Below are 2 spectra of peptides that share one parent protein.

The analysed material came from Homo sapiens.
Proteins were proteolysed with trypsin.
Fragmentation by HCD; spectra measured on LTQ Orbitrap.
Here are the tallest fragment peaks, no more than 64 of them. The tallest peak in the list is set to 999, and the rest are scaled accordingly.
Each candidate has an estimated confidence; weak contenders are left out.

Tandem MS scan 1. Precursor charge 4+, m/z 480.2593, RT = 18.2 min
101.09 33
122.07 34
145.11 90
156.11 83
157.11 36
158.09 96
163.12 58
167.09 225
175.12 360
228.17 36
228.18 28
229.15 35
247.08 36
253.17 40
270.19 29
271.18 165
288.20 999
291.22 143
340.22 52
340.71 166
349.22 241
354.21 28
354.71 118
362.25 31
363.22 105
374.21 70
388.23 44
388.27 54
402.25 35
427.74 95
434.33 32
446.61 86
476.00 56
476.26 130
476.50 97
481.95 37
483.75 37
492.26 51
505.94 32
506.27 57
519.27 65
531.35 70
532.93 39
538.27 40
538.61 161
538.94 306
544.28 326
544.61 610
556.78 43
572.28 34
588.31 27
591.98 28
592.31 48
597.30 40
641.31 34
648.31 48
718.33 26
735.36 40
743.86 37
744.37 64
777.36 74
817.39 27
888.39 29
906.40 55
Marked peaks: whole tag at 145.11, y1-H2O at 157.11, y1-NH3 at 158.09, y1 at 175.12, y2-H2O at 270.19, y2-NH3 at 271.18, y2 at 288.20, b3-H2O++ at 354.21, b3-NH3++ at 354.71, b3++ at 363.22, int K(itraq4)D at 388.23, b4++ at 427.74, p-NH3++++ at 476.00, b5-NH3++ at 483.75, b5++ at 492.26, b8+++ at 505.94, b8+++ iso1 at 506.27, int MK(itraq4)D at 519.27, b2 at 531.35, b9+++ at 544.28, b9+++ iso1 at 544.61, b6++ at 556.78, y8++ at 597.30, int EMK(itraq4)D at 648.31
First choice: (itraq4)-K(itraq4)NH(cam)EEEMK(itraq4)DLR
P(correct): 90%
Other contenders: -

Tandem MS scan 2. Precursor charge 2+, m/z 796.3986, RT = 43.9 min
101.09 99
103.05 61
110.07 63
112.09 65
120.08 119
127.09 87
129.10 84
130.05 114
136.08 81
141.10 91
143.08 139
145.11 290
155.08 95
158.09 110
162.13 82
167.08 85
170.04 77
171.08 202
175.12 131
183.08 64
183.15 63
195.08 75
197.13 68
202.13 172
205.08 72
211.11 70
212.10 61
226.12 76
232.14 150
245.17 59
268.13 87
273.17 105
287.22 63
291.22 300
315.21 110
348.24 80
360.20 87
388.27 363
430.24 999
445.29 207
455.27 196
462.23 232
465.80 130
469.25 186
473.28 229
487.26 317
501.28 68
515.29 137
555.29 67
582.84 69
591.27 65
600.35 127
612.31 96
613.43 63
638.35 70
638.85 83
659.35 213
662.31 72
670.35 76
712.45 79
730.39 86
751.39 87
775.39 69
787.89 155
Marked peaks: imm(R-NH3) at 112.09, whole tag at 145.11, y1-NH3 at 158.09, y1 at 175.12, y2 at 232.14, a1 at 245.17, b1 at 273.17, b2 at 360.20, a3 at 445.29, b3-H2O at 455.27, y4 at 462.23, b3 at 473.28, y5 at 591.27, b4 at 659.35, y6 at 662.31, b5 at 730.39, y7 at 775.39, p-NH3++ at 787.89
First choice: (itraq4)-QSLE(cam)ASLAETEGR
P(correct): 90%
Other contenders: -

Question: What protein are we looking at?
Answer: Keratin, type I cytoskeletal 10 (KRT10, P13645).

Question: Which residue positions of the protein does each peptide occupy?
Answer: KNHEEEMKDLR (285-295), QSLEASLAETEGR (387-399).

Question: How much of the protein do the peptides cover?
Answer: They cover 4% of the protein, 24 of its 584 residues.